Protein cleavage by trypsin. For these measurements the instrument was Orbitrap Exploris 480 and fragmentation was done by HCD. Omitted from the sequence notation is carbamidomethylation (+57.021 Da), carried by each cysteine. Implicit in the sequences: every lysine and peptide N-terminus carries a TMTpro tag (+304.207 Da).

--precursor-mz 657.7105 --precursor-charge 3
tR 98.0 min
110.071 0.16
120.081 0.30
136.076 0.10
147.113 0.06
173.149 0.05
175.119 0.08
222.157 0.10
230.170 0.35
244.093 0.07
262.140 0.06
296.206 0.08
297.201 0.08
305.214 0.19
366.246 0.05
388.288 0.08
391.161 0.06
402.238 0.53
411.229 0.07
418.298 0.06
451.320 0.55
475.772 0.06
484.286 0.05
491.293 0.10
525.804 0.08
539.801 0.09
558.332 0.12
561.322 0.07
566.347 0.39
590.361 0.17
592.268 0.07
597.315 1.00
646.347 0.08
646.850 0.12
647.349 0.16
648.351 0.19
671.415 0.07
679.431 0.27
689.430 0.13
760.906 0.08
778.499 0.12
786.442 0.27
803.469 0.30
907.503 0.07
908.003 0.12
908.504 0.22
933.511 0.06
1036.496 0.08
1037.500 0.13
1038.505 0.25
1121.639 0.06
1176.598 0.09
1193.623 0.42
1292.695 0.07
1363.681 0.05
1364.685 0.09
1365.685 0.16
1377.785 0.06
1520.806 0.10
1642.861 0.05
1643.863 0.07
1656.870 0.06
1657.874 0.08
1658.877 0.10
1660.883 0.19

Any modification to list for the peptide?
Modifications to report: none.

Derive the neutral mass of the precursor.
First m/z − 1.00728, then × 3: 1970.110 Da.

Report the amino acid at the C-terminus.
Lysine, K.

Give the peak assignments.
451.32 -> y1 | 566.35 -> y2 | 679.43 -> y3 | 778.50 -> y4 | 803.47 -> b4 | 402.24 -> b4++ | 475.77 -> b5++ | 539.80 -> b6++ | 1193.62 -> b7 | 597.32 -> b7++ | 1292.70 -> b8 | 646.85 -> b8++ | 1520.81 -> b10 | 760.91 -> b10++ | 558.33 -> b2-NH3 | 671.42 -> b3-NH3 | 786.44 -> b4-NH3 | 933.51 -> b5-NH3 | 1176.60 -> b7-NH3 | 244.09 -> internal-QD | 391.16 -> internal-DFQ | 120.08 -> imm(F) | 305.21 -> tag ion | 647.35 -> b8++ 13C

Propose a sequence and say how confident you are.
RNLDFQDVLDK (confident, 99%)

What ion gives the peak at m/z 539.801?
m/z 539.801 corresponds to b6++, i.e. the first 6 residues (RNLDFQ), charge 2+.

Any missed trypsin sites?
Number missed: 1, directly after R1.

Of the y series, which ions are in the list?
y1, y2, y3 and y4.